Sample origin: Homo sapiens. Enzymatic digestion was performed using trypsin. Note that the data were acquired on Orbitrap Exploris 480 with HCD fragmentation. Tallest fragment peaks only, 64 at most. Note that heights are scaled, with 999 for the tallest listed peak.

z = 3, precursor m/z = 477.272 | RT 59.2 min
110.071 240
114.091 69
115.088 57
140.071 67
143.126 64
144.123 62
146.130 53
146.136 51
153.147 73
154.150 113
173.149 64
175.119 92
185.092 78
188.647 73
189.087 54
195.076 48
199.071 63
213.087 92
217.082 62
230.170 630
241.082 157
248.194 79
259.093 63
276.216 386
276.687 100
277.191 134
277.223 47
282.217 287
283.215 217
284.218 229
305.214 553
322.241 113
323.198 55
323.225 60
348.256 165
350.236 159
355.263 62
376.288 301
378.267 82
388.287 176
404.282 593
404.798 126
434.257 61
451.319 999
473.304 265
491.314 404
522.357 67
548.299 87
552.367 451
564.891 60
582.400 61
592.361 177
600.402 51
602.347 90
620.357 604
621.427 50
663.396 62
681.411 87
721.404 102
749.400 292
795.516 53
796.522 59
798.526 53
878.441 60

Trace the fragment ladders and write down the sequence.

The 3+ precursor ion, m/z 477.272, has neutral mass 1428.794 Da.

Reading the y ions from the C-terminus, with water plus a proton (19.018) as the start:
y1 451.319: +432.301 = K(+304.21)
y2 552.367: +101.048 = T
y3 681.411: +129.044 = E
What is left from the last y ion to MH+: 748.39 = a gap (residues unknown)

From a start of one proton (1.007), the b ions read from the N-terminal end:
b1 404.282: +403.275 = V with the terminal +304.21
b2 491.314: +87.032 = S
b3 620.357: +129.043 = E
b4 749.400: +129.043 = E
b5 878.441: +129.041 = E
Delta mass, final b ion to full peptide (MH+ minus water): 533.35 = maybe K(+304.21) + T; order not shown

This spectrum was matched to [TMTpro]-VSEEETK[TMTpro], which has a computed mass of 1428.796 Da.

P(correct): 0.98
Annotated peaks: 451.319 y1; 620.357 b3; 404.282 b1; 305.214 whole tag; 552.367 y2; 491.314 b2; 376.288 a1; 749.400 b4; 473.304 b2-18; 592.361 a3; 241.082 int. EE-18; 721.404 a4; 276.687 y2(2+); 602.347 b3-18; 681.411 y3; 259.093 int. EE; 199.071 int. SE-18; 663.396 y3-18; 217.082 int. SE; 878.441 b5; 189.087 int. SE-28